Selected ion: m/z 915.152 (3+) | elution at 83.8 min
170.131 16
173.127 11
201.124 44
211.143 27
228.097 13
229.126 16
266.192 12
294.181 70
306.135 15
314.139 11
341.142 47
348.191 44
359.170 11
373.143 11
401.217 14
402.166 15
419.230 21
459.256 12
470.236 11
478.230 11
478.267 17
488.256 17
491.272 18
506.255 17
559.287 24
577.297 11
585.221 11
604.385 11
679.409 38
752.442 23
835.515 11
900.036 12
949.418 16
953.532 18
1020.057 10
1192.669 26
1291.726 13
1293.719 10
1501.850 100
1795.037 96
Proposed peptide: SLFASAENEPPVPLVGNWRPPQPIK (confidence 0.90)
Chemical formula: C127H195N33O35; Explained intensity: 73%; Backbone bonds with an ion: 11 of 24; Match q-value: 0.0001; Taxon: Rattus norvegicus; Measured neutral mass: 2742.434 Da
Matched peaks:
ion	m/z
a2	173.13
b2	201.12
internal PL	211.14
internal PPV	294.18
internal NEP	341.14
b3	348.19
b4-18	401.22
b4	419.23
a5	478.27
b5-18	488.26
b5	506.26
b6-18	559.29
b6	577.30
y6	679.41
y7	835.52
b9	949.42
y17-18^2	953.53
y10	1192.67
y11	1291.73
y13	1501.85
y16	1795.04

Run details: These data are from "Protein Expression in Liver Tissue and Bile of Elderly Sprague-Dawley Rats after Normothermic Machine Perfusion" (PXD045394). Sample from Rattus norvegicus. Proteolysis: trypsin. The peptides were measured on impact II.